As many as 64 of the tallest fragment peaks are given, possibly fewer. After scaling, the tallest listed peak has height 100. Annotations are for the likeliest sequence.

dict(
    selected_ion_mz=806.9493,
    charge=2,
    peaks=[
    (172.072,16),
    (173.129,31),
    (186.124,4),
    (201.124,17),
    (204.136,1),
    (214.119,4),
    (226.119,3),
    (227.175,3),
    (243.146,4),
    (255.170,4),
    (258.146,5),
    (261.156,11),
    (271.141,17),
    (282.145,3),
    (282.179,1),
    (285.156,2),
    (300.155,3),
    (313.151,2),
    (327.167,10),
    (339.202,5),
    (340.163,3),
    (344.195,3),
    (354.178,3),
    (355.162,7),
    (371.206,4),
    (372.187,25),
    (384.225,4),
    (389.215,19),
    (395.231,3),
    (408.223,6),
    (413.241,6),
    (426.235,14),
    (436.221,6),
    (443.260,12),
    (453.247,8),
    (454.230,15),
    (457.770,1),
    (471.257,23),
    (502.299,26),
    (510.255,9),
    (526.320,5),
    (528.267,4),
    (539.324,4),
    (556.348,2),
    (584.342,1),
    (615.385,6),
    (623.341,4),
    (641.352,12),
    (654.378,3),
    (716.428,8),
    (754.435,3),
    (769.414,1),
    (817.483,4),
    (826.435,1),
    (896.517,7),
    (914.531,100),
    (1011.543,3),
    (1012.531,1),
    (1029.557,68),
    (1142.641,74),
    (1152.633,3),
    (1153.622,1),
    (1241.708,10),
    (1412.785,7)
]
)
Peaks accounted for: 172.072 (internal GN) | 173.129 (a2) | 186.124 (y2-H2O) | 201.124 (b2) | 204.136 (y2) | 214.119 (internal NV) | 227.175 (internal II) | 243.146 (y3-H2O) | 258.146 (b3) | 261.156 (y3) | 271.141 (internal GNV) | 282.145 (internal PTT-H2O) | 285.156 (internal IGN) | 300.155 (internal PTT) | 344.195 (a4) | 354.178 (b4-H2O) | 355.162 (b4-NH3) | 371.206 (y4-H2O) | 372.187 (b4) | 384.225 (internal IGNV) | 389.215 (y4) | 413.241 (internal PTTI) | 443.260 (a5) | 453.247 (b5-H2O) | 454.230 (b5-NH3) | 457.770 (y9 2+) | 471.257 (b5) | 502.299 (y5) | 556.348 (a6) | 584.342 (b6) | 615.385 (y6) | 654.378 (internal PTTIIQ) | 716.428 (y7) | 754.435 (y15-H2O 2+) | 817.483 (y8) | 896.517 (y9-H2O) | 914.531 (y9) | 1011.543 (y10-H2O) | 1012.531 (y10-NH3) | 1029.557 (y10) | 1142.641 (y11) | 1241.708 (y12) | 1412.785 (y14)
Putative peptide: SIGNVIDPTTIIQGGK
Reliability: near certain, 99%
Modifications: none
Molecular formula: C70H121N19O24
Theoretical neutral mass: 1611.8832 Da
Matched intensity: 85%
Cleavages seen: 13 of 15
Measured neutral mass: 1611.884 Da
Order not fixed by the main ion series: S1-I2, G15-K16

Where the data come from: Organisms in this study: Spodoptera frugiperda and Trichoplusia ni. The enzyme used for digestion was trypsin. Charge deconvolution was applied to those fragments whose charge was readable.